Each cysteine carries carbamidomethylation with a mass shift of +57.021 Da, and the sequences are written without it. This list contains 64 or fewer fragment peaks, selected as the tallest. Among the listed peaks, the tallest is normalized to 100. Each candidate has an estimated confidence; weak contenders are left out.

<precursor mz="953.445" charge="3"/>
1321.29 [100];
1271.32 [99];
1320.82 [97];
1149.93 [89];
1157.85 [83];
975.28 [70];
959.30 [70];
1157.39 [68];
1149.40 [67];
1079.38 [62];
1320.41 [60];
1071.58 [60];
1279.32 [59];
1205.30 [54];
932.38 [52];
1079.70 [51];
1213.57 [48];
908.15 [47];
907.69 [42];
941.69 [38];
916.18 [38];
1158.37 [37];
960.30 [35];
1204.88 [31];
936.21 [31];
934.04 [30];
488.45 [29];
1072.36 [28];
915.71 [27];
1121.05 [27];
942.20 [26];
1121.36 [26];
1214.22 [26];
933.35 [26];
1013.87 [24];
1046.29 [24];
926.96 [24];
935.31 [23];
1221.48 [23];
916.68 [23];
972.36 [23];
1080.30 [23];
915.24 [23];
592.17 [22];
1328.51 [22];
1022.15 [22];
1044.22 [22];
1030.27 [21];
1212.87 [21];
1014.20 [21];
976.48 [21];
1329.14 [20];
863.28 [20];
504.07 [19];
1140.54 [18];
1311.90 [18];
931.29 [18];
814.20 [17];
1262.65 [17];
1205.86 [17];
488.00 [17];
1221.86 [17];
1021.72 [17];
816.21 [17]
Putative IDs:
  AMVDQGVDVLTQHTDTTAPM(+15.99)QVAEER [60%]
  AM(+15.99)VDQGVDVLTQHTDTTAPMQVAEER [25%]
Annotated peaks, taking the likeliest candidate: y8 2+ = 488.45 | y4 = 504.07 | b8 = 816.21 | b9 = 915.24 | y16 2+ = 916.18 | y17 2+ = 972.36 | y8 = 975.28 | y18 2+ = 1022.15 | y9 = 1046.29 | y19 2+ = 1079.38 | y21 2+ = 1157.85 | b23 2+ = 1213.57 | y22 2+ = 1221.48 | y23 2+ = 1279.32 | y24 2+ = 1328.51

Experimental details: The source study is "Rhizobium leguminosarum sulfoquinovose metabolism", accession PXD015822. The sample comes from Rhizobium cf. leguminosarum. Recorded for this sample: material: whole cell lysate; treatment: sulfoquinovose. Peptides were generated by digestion with trypsin. Note that the data were acquired on LTQ Orbitrap Elite with CID fragmentation. Low-resolution MS/MS; allow 0.5 m/z on fragment masses.